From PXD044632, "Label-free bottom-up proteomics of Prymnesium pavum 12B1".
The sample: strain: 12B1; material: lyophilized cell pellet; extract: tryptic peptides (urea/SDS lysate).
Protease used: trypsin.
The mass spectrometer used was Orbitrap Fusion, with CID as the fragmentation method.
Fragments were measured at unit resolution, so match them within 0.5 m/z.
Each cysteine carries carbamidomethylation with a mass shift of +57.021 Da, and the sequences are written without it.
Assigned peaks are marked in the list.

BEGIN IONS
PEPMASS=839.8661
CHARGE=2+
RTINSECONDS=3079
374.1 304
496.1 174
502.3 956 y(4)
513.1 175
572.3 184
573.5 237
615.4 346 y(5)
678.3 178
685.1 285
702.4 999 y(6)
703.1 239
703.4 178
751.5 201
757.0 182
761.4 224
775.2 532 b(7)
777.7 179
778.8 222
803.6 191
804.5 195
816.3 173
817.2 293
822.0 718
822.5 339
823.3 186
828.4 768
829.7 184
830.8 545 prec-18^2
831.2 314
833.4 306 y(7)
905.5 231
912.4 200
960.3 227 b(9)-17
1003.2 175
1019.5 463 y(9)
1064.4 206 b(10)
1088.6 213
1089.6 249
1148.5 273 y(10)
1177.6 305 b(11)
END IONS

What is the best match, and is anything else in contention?
EASNEEDAMSLQAQR
ID confidence: 99%

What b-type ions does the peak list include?
b7, b10 and b11.

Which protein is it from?
Cytidyltransferase-like domain-containing protein (AB1Y20_013830, A0AB34IH56), residues 220 to 234.